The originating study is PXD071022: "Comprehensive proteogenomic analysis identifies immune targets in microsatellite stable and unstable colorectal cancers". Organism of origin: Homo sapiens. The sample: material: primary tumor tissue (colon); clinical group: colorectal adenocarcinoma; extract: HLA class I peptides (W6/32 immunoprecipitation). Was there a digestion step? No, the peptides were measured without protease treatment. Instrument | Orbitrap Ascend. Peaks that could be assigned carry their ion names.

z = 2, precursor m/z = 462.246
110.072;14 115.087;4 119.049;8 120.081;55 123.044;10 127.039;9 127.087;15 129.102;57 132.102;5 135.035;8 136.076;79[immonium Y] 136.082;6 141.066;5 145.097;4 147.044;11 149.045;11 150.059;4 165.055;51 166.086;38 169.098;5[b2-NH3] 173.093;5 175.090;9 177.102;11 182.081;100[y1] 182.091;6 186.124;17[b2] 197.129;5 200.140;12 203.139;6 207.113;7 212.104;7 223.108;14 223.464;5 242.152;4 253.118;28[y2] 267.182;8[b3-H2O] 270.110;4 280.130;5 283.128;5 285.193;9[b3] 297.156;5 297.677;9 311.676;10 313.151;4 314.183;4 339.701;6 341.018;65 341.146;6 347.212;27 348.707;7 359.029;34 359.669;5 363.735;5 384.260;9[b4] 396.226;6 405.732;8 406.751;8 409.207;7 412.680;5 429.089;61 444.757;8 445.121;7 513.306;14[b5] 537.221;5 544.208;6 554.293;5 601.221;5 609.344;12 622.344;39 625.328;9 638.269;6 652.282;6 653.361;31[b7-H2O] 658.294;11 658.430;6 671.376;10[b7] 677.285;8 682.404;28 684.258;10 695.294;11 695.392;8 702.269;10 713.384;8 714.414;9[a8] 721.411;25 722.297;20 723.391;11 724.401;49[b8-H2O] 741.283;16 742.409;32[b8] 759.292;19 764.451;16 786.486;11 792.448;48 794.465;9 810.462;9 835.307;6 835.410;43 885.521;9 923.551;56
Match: GKVVEGTAY
Probability: 0.99
Calculated mass: 922.4760 Da; Share of listed intensity explained: 25%; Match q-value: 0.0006; Species: Homo sapiens; Neutral mass: 922.477 Da; Residues the ladder does not order: G1-K2, G6-T7